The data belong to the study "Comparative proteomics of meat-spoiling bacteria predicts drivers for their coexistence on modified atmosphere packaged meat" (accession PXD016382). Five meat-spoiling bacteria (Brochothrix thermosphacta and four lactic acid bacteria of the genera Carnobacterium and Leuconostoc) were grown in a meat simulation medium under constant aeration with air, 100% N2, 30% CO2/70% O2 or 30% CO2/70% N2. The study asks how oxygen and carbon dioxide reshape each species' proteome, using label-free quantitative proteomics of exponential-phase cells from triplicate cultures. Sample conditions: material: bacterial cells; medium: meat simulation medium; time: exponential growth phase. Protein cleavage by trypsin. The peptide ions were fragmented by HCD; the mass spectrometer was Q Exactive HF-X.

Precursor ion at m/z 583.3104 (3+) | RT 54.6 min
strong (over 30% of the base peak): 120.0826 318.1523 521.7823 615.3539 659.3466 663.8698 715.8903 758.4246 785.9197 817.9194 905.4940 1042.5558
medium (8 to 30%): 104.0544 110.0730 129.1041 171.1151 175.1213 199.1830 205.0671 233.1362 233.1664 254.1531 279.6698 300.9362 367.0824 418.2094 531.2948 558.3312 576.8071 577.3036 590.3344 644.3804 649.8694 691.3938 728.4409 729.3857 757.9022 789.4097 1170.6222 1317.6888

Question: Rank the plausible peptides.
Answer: IGM[+15.9949]IFQHFNLLNER
Assignment confidence: 0.99

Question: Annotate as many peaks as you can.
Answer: 120.0826 = immonium F, 905.4940 = y7, 817.9194 = y13²⁺, 785.9197 = y13-CH4SO²⁺, 758.4246 = y6, 1042.5558 = y8, 318.1523 = b3, 521.7823 = y8²⁺, 715.8903 = y11²⁺, 659.3466 = y10²⁺, 171.1151 = b2, 205.0671 = int GM[+15.9949], 110.0730 = immonium H, 531.2948 = y4, 418.2094 = y3, 175.1213 = y1, 644.3804 = y5, 104.0544 = immonium M, 577.3036 = p-H2O³⁺, 576.8071 = y9-H2O²⁺, 1170.6222 = y9, 254.1531 = b3-CH4SO, 789.4097 = y12²⁺, 1317.6888 = y10

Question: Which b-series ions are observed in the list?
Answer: b2 and b3.

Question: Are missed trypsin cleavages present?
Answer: Zero missed sites.